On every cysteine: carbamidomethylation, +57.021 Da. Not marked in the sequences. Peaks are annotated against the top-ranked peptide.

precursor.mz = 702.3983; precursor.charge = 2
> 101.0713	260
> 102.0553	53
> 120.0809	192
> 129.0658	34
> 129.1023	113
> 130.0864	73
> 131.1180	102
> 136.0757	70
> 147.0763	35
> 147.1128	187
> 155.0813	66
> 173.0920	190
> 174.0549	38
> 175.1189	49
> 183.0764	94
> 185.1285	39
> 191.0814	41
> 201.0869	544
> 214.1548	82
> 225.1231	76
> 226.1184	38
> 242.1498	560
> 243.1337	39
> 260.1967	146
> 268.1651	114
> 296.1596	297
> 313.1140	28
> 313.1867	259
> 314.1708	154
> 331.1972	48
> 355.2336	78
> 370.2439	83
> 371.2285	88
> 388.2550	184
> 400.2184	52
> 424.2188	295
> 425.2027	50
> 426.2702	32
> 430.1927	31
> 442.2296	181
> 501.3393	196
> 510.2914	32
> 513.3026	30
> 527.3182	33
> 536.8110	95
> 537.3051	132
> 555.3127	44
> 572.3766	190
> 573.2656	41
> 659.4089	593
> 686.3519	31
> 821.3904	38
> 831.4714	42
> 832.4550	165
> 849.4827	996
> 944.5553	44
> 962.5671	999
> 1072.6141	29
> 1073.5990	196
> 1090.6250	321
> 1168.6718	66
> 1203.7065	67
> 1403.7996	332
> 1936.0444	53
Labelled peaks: y8 962.57, y7 849.48, y6 659.41, int LQ 242.15, b2 201.09, y9 1090.63, b3-H2O 296.16, b4-H2O 424.22, Imm-Q 101.07, int ALQ 313.19, y4 501.34, y9-NH3 1073.60, a2 173.09, y5 572.38, y1 147.11, y3 388.26, b4 442.23, y7-NH3 832.46, b3 314.17, y2 260.20, b5-H2O 537.31, y1-H2O 129.10, y9-H2O++ 536.81, b2-H2O 183.08, y3-NH3 371.23, y3-H2O 370.24, int LQ-CO 214.15, int LQL 355.23, y1-NH3 130.09, y10 1203.71, a1 102.06, int SALQ 400.22, b4-NH3 425.20, y8-H2O 944.56, b5 555.31, y7-H2O 831.47, int AL 185.13, a5 527.32, int ALQL 426.27, y9-H2O 1072.61
Proposed peptides:
1. EALQLW[Trp->Kynurenin]SALQLK | 90%
Formula: C64H106N16O19 | Calculated mass: 1402.7820 Da | Share of listed intensity explained: 84% | Bond coverage: 10 of 11 | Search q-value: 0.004 | From protein: Ketosamine-3-kinase (FN3KRP, Q9HA64) | Organism: Homo sapiens

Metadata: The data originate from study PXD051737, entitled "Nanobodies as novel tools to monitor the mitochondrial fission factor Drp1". Species: Homo sapiens. Conditions of this sample: strain: HEK293; material: cell lysate pull-down (bound fraction); extract: nanotrap immunoprecipitation. Proteins were digested with trypsin. The measurements were made on Q Exactive HF. The software merged each recognised isotope cluster into one peak at charge 1.